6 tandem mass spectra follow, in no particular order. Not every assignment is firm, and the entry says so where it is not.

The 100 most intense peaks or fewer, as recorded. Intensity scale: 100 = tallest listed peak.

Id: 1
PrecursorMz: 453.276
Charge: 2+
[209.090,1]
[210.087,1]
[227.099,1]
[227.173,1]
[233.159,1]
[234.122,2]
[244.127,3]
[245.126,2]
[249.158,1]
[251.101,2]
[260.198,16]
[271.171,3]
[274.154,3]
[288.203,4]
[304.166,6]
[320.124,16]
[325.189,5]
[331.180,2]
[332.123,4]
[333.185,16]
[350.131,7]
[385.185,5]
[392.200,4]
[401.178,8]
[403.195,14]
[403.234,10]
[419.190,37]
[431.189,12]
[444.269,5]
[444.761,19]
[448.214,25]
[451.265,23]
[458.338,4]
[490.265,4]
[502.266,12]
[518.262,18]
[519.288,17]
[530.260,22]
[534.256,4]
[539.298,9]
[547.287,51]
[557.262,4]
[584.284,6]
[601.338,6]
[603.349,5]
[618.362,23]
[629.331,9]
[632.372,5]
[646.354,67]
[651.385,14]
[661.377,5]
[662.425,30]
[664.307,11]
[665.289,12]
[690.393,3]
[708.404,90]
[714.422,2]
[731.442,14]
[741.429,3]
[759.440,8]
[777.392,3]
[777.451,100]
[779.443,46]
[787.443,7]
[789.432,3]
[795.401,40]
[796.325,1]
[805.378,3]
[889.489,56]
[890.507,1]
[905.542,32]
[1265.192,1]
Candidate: not identified

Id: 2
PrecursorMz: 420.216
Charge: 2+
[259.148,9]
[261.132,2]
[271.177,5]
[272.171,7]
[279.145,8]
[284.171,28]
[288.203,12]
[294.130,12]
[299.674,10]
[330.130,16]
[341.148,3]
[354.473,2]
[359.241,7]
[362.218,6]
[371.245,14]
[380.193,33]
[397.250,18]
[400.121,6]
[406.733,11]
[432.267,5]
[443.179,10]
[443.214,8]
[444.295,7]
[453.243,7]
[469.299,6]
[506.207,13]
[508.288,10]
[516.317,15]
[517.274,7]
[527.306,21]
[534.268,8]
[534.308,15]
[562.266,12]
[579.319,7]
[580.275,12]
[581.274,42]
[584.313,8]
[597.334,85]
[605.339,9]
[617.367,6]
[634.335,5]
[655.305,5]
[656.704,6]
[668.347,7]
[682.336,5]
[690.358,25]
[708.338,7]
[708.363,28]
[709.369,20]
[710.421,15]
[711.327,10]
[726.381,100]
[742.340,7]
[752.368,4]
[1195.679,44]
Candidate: [+42.0106]-AEAELHK
Estimated confidence: 50%
Could also be: n/a
Ions assigned:
* 284.171 = y2
* 397.250 = y3
* 597.334 = y5
* 726.381 = y6
* 443.179 = b4
* 508.288 = y4-18
* 579.319 = y5-18
* 708.363 = y6-18
* 330.130 = internal EAE
* 380.193 = internal ELH
* 443.214 = internal EAEL
* 709.369 = y6-18 13C

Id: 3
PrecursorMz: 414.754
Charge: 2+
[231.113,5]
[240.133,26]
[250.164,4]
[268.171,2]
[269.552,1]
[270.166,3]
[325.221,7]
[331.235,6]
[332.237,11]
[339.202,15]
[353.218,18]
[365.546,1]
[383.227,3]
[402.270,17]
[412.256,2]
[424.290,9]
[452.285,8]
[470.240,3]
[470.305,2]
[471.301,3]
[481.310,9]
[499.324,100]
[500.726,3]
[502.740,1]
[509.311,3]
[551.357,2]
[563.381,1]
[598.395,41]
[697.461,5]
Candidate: MVVPAALK
Estimated confidence: 90%
Could also be: n/a
Ions assigned:
* 331.235 = y3
* 402.270 = y4
* 499.324 = y5
* 250.164 = y5(2+)
* 598.395 = y6
* 697.461 = y7
* 231.113 = b2
* 240.133 = internal PAA
* 339.202 = internal VPAA
* 353.218 = internal PAAL

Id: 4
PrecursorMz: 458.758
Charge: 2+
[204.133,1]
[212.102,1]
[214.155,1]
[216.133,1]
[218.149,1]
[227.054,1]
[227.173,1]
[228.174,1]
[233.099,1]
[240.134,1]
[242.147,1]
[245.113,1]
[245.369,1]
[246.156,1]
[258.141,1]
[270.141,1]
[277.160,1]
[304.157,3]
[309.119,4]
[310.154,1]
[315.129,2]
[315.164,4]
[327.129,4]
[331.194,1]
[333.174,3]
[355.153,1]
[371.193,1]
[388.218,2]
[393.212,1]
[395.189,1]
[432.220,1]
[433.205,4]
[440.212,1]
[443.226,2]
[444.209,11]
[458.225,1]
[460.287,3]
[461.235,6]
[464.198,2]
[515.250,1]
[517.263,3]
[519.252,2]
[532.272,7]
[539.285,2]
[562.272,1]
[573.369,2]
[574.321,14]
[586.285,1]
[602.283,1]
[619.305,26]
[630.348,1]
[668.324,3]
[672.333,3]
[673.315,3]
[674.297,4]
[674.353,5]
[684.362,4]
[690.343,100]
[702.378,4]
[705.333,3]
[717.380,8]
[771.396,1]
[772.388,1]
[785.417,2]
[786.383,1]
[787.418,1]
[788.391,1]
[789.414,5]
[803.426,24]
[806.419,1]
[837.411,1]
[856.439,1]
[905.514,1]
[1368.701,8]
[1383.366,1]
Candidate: LLASVEER
Estimated confidence: 99%
Could also be: n/a
Ions assigned:
* 433.205 = y3
* 532.272 = y4
* 619.305 = y5
* 310.154 = y5(2+)
* 690.343 = y6
* 803.426 = y7
* 227.173 = b2
* 515.250 = y4-17
* 602.283 = y5-17
* 672.333 = y6-18
* 673.315 = y6-17
* 785.417 = y7-18
* 393.212 = y7-18(2+)
* 228.174 = b2 13C

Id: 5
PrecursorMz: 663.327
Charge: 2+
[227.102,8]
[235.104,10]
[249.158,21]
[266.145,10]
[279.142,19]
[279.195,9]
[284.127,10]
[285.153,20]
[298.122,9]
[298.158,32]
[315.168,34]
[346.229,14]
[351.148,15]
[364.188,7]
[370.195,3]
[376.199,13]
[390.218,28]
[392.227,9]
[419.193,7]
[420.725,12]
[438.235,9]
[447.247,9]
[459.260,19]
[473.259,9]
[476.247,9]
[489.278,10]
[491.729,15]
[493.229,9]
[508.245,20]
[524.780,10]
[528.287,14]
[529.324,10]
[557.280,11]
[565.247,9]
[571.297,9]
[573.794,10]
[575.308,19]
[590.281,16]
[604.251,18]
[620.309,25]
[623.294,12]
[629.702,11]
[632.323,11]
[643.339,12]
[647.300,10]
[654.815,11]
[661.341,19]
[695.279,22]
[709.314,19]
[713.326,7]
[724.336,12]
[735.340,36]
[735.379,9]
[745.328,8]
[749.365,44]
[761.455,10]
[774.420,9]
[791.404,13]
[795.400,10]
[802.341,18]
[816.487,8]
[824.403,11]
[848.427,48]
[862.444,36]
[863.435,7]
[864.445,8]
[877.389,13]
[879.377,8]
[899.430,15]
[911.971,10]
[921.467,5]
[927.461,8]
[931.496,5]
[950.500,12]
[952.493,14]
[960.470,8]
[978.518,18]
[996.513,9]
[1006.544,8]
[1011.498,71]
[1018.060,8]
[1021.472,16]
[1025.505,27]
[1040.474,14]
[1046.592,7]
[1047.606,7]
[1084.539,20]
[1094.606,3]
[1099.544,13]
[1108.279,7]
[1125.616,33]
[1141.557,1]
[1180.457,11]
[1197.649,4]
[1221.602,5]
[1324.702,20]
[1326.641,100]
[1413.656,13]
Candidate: no confident match

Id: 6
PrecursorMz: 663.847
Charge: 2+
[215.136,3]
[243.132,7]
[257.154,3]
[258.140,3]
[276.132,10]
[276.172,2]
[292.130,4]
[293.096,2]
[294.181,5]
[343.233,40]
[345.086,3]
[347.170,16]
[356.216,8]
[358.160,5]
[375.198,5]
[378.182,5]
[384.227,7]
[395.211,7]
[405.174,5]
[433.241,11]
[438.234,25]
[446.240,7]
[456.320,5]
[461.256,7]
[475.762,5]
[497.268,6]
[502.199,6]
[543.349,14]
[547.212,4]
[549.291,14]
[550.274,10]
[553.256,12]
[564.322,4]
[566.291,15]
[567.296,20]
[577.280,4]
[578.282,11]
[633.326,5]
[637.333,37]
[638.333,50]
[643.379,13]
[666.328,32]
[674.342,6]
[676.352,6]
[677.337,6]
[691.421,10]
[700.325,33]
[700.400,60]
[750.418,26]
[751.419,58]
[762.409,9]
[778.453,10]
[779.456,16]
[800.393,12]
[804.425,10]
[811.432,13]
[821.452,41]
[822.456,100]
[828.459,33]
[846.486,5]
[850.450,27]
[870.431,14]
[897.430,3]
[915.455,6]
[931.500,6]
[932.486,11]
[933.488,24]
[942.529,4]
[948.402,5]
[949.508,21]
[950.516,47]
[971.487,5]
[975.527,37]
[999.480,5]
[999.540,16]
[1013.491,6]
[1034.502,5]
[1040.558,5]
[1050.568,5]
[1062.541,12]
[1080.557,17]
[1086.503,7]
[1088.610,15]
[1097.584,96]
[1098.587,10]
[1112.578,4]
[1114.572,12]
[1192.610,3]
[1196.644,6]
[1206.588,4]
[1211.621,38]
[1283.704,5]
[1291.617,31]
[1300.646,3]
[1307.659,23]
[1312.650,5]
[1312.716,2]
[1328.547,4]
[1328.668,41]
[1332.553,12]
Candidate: none found

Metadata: The sample was prepared from Homo sapiens. The proteins were cleaved with trypsin. The measurements were made on timsTOF Pro. Charge deconvolution was applied to those fragments whose charge was readable.